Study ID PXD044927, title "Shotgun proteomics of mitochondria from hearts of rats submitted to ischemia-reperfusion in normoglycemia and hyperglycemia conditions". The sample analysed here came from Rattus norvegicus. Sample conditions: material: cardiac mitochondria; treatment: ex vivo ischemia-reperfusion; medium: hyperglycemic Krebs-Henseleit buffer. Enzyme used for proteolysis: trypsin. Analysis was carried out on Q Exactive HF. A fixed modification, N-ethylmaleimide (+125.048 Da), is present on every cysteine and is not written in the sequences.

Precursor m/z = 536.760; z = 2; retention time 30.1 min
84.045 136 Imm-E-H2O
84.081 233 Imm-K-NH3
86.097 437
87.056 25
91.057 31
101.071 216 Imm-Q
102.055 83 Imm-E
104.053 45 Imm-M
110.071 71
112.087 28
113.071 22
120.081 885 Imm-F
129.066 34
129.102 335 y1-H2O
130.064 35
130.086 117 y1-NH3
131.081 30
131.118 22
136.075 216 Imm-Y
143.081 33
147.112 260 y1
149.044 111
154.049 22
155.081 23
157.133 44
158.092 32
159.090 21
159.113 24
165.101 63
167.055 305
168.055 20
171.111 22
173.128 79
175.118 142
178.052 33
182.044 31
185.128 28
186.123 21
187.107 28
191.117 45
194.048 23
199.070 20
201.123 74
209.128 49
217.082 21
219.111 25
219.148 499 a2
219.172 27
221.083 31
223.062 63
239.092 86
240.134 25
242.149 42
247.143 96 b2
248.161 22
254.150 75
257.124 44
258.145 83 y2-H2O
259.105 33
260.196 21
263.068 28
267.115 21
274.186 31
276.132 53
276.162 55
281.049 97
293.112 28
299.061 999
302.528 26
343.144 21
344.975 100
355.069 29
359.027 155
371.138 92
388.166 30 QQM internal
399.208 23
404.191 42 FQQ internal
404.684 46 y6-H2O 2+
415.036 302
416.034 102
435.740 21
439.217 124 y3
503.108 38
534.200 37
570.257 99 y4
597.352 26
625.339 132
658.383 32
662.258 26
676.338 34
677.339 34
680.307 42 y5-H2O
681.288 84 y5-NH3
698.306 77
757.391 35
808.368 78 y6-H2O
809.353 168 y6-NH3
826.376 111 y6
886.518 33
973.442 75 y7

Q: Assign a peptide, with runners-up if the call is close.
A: VFQQMYEK (prob. 0.99)

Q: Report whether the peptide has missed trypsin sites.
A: No missed cleavages.

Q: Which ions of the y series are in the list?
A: y1, y3, y4, y6 and y7.

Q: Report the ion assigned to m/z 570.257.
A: mz=570.257; ion=y4; description=the last 4 residues (MYEK), charge 1+

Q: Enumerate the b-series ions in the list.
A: b2.